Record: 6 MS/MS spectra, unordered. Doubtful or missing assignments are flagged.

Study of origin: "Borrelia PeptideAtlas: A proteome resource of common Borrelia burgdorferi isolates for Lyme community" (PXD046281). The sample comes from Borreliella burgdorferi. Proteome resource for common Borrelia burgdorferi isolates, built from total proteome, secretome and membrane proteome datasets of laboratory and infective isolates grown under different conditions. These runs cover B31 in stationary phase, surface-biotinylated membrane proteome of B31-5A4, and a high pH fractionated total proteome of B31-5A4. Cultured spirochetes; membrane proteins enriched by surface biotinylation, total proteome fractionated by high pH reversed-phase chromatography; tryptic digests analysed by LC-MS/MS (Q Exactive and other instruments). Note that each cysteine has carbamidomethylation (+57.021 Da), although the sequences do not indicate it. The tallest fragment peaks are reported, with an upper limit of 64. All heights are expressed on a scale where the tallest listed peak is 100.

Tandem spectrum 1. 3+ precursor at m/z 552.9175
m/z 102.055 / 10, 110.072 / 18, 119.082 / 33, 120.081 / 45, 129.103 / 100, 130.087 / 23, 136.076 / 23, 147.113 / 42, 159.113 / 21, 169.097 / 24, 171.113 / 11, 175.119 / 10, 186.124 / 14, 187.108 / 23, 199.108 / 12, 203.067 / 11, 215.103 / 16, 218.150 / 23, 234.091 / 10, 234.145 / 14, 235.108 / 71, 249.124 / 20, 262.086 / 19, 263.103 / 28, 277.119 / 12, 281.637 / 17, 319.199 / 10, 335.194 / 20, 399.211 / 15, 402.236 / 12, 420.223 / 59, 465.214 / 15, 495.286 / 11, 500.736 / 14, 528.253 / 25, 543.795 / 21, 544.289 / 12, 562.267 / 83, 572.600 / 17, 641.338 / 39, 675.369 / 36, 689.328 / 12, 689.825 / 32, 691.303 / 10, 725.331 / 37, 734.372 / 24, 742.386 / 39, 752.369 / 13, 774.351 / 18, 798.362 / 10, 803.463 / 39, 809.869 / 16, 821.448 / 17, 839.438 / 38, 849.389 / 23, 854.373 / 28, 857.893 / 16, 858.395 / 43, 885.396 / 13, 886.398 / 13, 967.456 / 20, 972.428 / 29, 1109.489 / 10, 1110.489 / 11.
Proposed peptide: unknown
Measured neutral mass: 1655.731 Da

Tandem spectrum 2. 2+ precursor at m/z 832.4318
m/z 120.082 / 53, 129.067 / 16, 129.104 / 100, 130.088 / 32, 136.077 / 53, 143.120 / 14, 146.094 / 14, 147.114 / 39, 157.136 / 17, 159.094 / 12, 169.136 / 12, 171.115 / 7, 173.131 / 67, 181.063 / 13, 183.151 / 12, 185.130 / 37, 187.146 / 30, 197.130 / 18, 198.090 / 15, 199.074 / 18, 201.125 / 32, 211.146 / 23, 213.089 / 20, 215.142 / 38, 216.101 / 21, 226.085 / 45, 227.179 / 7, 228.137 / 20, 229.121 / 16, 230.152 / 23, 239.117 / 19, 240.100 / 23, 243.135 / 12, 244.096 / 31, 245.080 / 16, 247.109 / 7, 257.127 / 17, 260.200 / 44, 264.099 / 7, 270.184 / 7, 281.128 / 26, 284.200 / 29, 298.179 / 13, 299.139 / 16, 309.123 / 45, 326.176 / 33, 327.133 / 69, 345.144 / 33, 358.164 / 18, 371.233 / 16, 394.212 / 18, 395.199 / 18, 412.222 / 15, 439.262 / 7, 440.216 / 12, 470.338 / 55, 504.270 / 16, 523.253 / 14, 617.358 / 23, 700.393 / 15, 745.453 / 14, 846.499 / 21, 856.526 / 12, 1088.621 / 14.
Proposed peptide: IGGTT[Phospho]PSNLLCPIIK [0.65] or IGGT[Phospho]TPSNLLCPIIK [0.35]
Measured neutral mass: 1662.849 Da
Fragment assignments, taking the likeliest candidate:
m/z 120.082 / 53 [none], 129.067 / 16 [none], 129.104 / 100 [y1-H2O], 130.088 / 32 [y1-NH3], 136.077 / 53 [none], 143.120 / 14 [a2], 146.094 / 14 [none], 147.114 / 39 [y1], 157.136 / 17 [none], 159.094 / 12 [none], 169.136 / 12 [none], 171.115 / 7 [b2], 173.131 / 67 [none], 181.063 / 13 [none], 183.151 / 12 [none], 185.130 / 37 [none], 187.146 / 30 [none], 197.130 / 18 [none], 198.090 / 15 [none], 199.074 / 18 [none], 201.125 / 32 [none], 211.146 / 23 [none], 213.089 / 20 [none], 215.142 / 38 [none], 216.101 / 21 [none], 226.085 / 45 [none], 227.179 / 7 [none], 228.137 / 20 [b3], 229.121 / 16 [none], 230.152 / 23 [none], 239.117 / 19 [none], 240.100 / 23 [none], 243.135 / 12 [none], 244.096 / 31 [none], 245.080 / 16 [none], 247.109 / 7 [none], 257.127 / 17 [none], 260.200 / 44 [y2], 264.099 / 7 [none], 270.184 / 7 [none], 281.128 / 26 [none], 284.200 / 29 [none], 298.179 / 13 [none], 299.139 / 16 [none], 309.123 / 45 [none], 326.176 / 33 [none], 327.133 / 69 [none], 345.144 / 33 [none], 358.164 / 18 [none], 371.233 / 16 [none], 394.212 / 18 [none], 395.199 / 18 [none], 412.222 / 15 [b5-H3PO4], 439.262 / 7 [none], 440.216 / 12 [none], 470.338 / 55 [y4], 504.270 / 16 [none], 523.253 / 14 [none], 617.358 / 23 [none], 700.393 / 15 [none], 745.453 / 14 [none], 846.499 / 21 [none], 856.526 / 12 [none], 1088.621 / 14 [none].

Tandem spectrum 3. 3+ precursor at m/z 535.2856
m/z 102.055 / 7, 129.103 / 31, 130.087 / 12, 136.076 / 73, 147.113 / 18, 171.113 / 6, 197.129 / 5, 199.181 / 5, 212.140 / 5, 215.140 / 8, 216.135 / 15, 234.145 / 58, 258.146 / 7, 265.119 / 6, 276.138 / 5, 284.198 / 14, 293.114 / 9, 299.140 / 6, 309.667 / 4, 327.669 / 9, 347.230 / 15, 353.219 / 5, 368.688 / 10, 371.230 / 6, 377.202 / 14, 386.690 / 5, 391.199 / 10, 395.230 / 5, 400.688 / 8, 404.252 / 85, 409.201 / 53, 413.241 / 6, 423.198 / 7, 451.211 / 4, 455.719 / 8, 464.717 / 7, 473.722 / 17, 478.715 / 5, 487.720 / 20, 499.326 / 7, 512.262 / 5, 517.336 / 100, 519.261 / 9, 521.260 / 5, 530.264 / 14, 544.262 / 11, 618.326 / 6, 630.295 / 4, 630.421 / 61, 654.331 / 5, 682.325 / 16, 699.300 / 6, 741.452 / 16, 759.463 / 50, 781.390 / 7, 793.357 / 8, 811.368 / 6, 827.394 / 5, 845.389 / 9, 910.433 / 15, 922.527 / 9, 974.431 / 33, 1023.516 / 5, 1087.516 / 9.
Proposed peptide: M[Oxidation]KKDYYEILGLSK [0.99]
Modifications: oxidation on M1
Elemental formula: C73H118N16O22S
Share of listed intensity explained: 77%
Cleavages seen: 10 of 12
Measured neutral mass: 1602.835 Da
Order not shown by the fragments: M1-K2, K3-D4
Fragment assignments:
m/z 102.055 / 7 [imm(E)], 129.103 / 31 [y1-H2O], 130.087 / 12 [y1-NH3], 136.076 / 73 [imm(Y)], 147.113 / 18 [y1], 171.113 / 6 [internal-LG], 197.129 / 5 [none], 199.181 / 5 [none], 212.140 / 5 [b2-CH4SO], 215.140 / 8 [none], 216.135 / 15 [y2-H2O], 234.145 / 58 [y2], 258.146 / 7 [internal-GLS], 265.119 / 6 [internal-YE-CO], 276.138 / 5 [b2], 284.198 / 14 [internal-ILG], 293.114 / 9 [internal-YE], 299.140 / 6 [none], 309.667 / 4 [none], 327.669 / 9 [none], 347.230 / 15 [y3], 353.219 / 5 [none], 368.688 / 10 [none], 371.230 / 6 [y7-H2O++], 377.202 / 14 [none], 386.690 / 5 [none], 391.199 / 10 [none], 395.230 / 5 [none], 400.688 / 8 [none], 404.252 / 85 [y4], 409.201 / 53 [none], 413.241 / 6 [internal-EILG], 423.198 / 7 [b6++], 451.211 / 4 [none], 455.719 / 8 [none], 464.717 / 7 [none], 473.722 / 17 [none], 478.715 / 5 [b7-H2O++], 487.720 / 20 [b7++], 499.326 / 7 [y5-H2O], 512.262 / 5 [none], 517.336 / 100 [y5], 519.261 / 9 [b4], 521.260 / 5 [none], 530.264 / 14 [none], 544.262 / 11 [b8++], 618.326 / 6 [b5-CH4SO], 630.295 / 4 [none], 630.421 / 61 [y6], 654.331 / 5 [a5], 682.325 / 16 [b5], 699.300 / 6 [none], 741.452 / 16 [y7-H2O], 759.463 / 50 [y7], 781.390 / 7 [b6-CH4SO], 793.357 / 8 [none], 811.368 / 6 [none], 827.394 / 5 [none], 845.389 / 9 [b6], 910.433 / 15 [b7-CH4SO], 922.527 / 9 [y8], 974.431 / 33 [b7], 1023.516 / 5 [b8-CH4SO], 1087.516 / 9 [b8].

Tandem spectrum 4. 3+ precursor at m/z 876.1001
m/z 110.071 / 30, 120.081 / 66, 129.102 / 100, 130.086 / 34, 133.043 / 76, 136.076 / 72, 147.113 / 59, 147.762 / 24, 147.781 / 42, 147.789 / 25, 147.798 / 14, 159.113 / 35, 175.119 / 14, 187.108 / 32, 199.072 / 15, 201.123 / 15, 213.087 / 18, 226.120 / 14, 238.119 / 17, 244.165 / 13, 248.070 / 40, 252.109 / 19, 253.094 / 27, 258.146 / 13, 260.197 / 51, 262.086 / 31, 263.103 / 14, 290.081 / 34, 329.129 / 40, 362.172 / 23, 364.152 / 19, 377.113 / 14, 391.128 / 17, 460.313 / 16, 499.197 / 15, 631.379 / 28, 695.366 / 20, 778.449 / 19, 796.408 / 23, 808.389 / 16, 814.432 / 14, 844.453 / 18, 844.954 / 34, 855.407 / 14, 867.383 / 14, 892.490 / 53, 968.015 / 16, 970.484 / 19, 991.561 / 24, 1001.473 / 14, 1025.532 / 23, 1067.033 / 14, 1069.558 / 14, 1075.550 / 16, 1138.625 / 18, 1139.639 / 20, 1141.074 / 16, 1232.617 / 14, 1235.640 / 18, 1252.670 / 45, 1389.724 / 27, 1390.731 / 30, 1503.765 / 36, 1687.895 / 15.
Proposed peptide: VSCETDFVALNHNFVNFGNSLIK selected as M+1 [0.99]
Modifications: only the fixed ones
Elemental formula: C117H177N31O36S
Share of listed intensity explained: 70%
Cleavages seen: 14 of 22
Measured neutral mass: 2625.278 Da (M+1 peak)
Order not shown by the fragments: V1-S2, C3-E4, T5-V8, A9-L10, G18-N19, S20-L21
Fragment assignments:
m/z 110.071 / 30 [imm(H)], 120.081 / 66 [imm(F)], 129.102 / 100 [y1-H2O], 130.086 / 34 [y1-NH3], 133.043 / 76 [imm(C(cam))], 136.076 / 72 [none], 147.113 / 59 [y1], 147.762 / 24 [none], 147.781 / 42 [none], 147.789 / 25 [none], 147.798 / 14 [none], 159.113 / 35 [a2], 175.119 / 14 [none], 187.108 / 32 [b2], 199.072 / 15 [none], 201.123 / 15 [internal-SL], 213.087 / 18 [none], 226.120 / 14 [none], 238.119 / 17 [none], 244.165 / 13 [none], 248.070 / 40 [internal-SC], 252.109 / 19 [internal-NH], 253.094 / 27 [none], 258.146 / 13 [none], 260.197 / 51 [y2], 262.086 / 31 [internal-CE-CO], 263.103 / 14 [internal-DF], 290.081 / 34 [internal-CE], 329.129 / 40 [b3-H2O], 362.172 / 23 [internal-DFV], 364.152 / 19 [internal-TDF], 377.113 / 14 [internal-SCE], 391.128 / 17 [internal-CET], 460.313 / 16 [y4], 499.197 / 15 [none], 631.379 / 28 [y6], 695.366 / 20 [y12++], 778.449 / 19 [y7], 796.408 / 23 [none], 808.389 / 16 [none], 814.432 / 14 [none], 844.453 / 18 [y15++], 844.954 / 34 [y15++ 13C], 855.407 / 14 [none], 867.383 / 14 [none], 892.490 / 53 [y8], 968.015 / 16 [none], 970.484 / 19 [none], 991.561 / 24 [y9], 1001.473 / 14 [none], 1025.532 / 23 [none], 1067.033 / 14 [y19-NH3++], 1069.558 / 14 [none], 1075.550 / 16 [y19++], 1138.625 / 18 [y10], 1139.639 / 20 [y10 13C], 1141.074 / 16 [none], 1232.617 / 14 [none], 1235.640 / 18 [y11-NH3], 1252.670 / 45 [y11], 1389.724 / 27 [y12], 1390.731 / 30 [y12 13C], 1503.765 / 36 [y13], 1687.895 / 15 [y15].

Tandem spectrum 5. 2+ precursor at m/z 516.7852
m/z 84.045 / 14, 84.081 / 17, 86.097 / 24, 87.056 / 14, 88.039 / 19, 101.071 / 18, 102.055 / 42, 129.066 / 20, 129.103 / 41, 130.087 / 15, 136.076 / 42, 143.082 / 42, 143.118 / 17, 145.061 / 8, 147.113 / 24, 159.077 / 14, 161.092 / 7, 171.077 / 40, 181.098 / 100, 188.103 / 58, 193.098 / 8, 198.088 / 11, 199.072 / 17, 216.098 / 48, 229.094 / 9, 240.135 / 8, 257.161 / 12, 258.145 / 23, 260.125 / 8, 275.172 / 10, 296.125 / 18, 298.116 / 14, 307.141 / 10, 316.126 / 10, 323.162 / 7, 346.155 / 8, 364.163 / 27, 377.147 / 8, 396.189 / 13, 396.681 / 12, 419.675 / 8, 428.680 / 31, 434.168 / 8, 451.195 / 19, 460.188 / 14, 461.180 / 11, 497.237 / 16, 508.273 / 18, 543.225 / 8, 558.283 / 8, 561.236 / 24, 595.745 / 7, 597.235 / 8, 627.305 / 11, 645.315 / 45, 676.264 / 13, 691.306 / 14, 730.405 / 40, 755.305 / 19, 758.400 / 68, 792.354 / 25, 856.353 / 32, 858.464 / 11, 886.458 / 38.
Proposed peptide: KSINN[Deamidated]SLQK [0.50] or KSIN[Deamidated]NSLQK [0.35]
Measured neutral mass: 1031.556 Da
Fragment assignments, taking the likeliest candidate:
m/z 84.045 / 14 [imm(Q-NH3)], 84.081 / 17 [imm(K-NH3)], 86.097 / 24 [imm(L/I)], 87.056 / 14 [imm(N)], 88.039 / 19 [none], 101.071 / 18 [imm(Q)], 102.055 / 42 [none], 129.066 / 20 [none], 129.103 / 41 [y1-H2O], 130.087 / 15 [y1-NH3], 136.076 / 42 [none], 143.082 / 42 [none], 143.118 / 17 [none], 145.061 / 8 [none], 147.113 / 24 [y1], 159.077 / 14 [none], 161.092 / 7 [none], 171.077 / 40 [none], 181.098 / 100 [none], 188.103 / 58 [none], 193.098 / 8 [none], 198.088 / 11 [none], 199.072 / 17 [none], 216.098 / 48 [none], 229.094 / 9 [none], 240.135 / 8 [none], 257.161 / 12 [y2-H2O], 258.145 / 23 [y2-NH3], 260.125 / 8 [none], 275.172 / 10 [y2], 296.125 / 18 [none], 298.116 / 14 [none], 307.141 / 10 [none], 316.126 / 10 [none], 323.162 / 7 [b6++], 346.155 / 8 [none], 364.163 / 27 [none], 377.147 / 8 [none], 396.189 / 13 [none], 396.681 / 12 [none], 419.675 / 8 [none], 428.680 / 31 [none], 434.168 / 8 [none], 451.195 / 19 [none], 460.188 / 14 [none], 461.180 / 11 [none], 497.237 / 16 [none], 508.273 / 18 [precursor-NH3++], 543.225 / 8 [none], 558.283 / 8 [b5], 561.236 / 24 [none], 595.745 / 7 [none], 597.235 / 8 [none], 627.305 / 11 [b6-H2O], 645.315 / 45 [b6], 676.264 / 13 [none], 691.306 / 14 [none], 730.405 / 40 [a7], 755.305 / 19 [none], 758.400 / 68 [b7], 792.354 / 25 [none], 856.353 / 32 [none], 858.464 / 11 [a8], 886.458 / 38 [b8].

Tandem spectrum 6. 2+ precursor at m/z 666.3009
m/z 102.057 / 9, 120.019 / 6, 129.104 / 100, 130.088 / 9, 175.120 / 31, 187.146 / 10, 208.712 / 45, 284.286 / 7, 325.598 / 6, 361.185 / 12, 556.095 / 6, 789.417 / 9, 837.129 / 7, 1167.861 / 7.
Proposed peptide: not identified
Measured neutral mass: 1330.587 Da